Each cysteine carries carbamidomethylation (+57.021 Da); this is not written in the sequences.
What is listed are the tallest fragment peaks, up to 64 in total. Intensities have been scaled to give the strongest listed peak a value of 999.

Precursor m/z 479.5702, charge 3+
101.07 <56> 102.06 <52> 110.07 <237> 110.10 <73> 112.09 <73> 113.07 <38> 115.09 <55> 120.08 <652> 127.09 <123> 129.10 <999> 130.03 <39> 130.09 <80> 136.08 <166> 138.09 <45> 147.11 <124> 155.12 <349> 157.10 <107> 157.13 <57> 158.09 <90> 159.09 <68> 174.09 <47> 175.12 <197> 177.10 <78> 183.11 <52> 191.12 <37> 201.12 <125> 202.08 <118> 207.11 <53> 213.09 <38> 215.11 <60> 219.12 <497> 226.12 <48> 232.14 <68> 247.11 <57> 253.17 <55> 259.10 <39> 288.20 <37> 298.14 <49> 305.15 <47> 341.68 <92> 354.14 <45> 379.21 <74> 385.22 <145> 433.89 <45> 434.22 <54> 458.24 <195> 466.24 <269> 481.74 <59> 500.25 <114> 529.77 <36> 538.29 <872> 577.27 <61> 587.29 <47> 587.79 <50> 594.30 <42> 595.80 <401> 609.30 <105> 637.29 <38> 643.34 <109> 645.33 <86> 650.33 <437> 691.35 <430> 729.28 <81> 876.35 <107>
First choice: M[+15.9949]VDIRDPQSFGR
Chance of being right: 99%
PTMs: oxidation on M1
Chemical formula: C60H97N19O20S
Theoretical neutral mass: 1435.6878 Da
Backbone bonds with an ion: 10 of 11
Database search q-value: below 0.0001
Species: Aliivibrio salmonicida
Residues whose order the peaks leave open: R5-D6
Annotated peaks:
101.07 <56>(imm(Q)) 102.06 <52>(none) 110.07 <237>(none) 110.10 <73>(none) 112.09 <73>(imm(R-NH3)) 113.07 <38>(none) 115.09 <55>(none) 120.08 <652>(imm(F)) 127.09 <123>(none) 129.10 <999>(none) 130.03 <39>(none) 130.09 <80>(none) 136.08 <166>(none) 138.09 <45>(none) 147.11 <124>(none) 155.12 <349>(none) 157.10 <107>(none) 157.13 <57>(none) 158.09 <90>(y1-NH3) 159.09 <68>(none) 174.09 <47>(none) 175.12 <197>(y1) 177.10 <78>(none) 183.11 <52>(b2-CH4SO) 191.12 <37>(none) 201.12 <125>(none) 202.08 <118>(none) 207.11 <53>(none) 213.09 <38>(internal-DP) 215.11 <60>(y2-NH3) 219.12 <497>(a2) 226.12 <48>(internal-PQ) 232.14 <68>(y2) 247.11 <57>(b2) 253.17 <55>(none) 259.10 <39>(none) 288.20 <37>(none) 298.14 <49>(b3-CH4SO) 305.15 <47>(none) 341.68 <92>(none) 354.14 <45>(none) 379.21 <74>(y3) 385.22 <145>(internal-DIR) 433.89 <45>(none) 434.22 <54>(none) 458.24 <195>(parent-CH4SO 3+) 466.24 <269>(y4) 481.74 <59>(y8 2+) 500.25 <114>(internal-DIRD) 529.77 <36>(y9-NH3 2+) 538.29 <872>(y9 2+) 577.27 <61>(y5-NH3) 587.29 <47>(y10-NH3 2+) 587.79 <50>(y10-NH3 2+ 13C) 594.30 <42>(y5) 595.80 <401>(y10 2+) 609.30 <105>(none) 637.29 <38>(none) 643.34 <109>(none) 645.33 <86>(y11 2+) 650.33 <437>(none) 691.35 <430>(y6) 729.28 <81>(none) 876.35 <107>(none)

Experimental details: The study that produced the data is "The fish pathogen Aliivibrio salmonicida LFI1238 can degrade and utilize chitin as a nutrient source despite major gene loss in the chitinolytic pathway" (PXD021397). Sample from Aliivibrio salmonicida LFI1238. The study tests whether the fish pathogen Aliivibrio salmonicida LFI1238 can degrade and use chitin despite gene decay in its chitinolytic pathway. Proteomics was done on cultures grown on beta-chitin as the sole carbon source, split into supernatant, cell pellet and substrate-bound fractions, to detect the chitinase and lytic polysaccharide monooxygenases. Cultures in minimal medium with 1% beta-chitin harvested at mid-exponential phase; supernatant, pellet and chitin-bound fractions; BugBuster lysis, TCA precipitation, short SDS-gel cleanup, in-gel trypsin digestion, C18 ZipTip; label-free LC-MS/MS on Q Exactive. Recorded for this sample: strain: LFI1238; medium: minimal medium with 1% beta-chitin as sole carbon source; time: mid-exponential phase. Digest: trypsin. Recorded with HCD fragmentation (instrument: Q Exactive).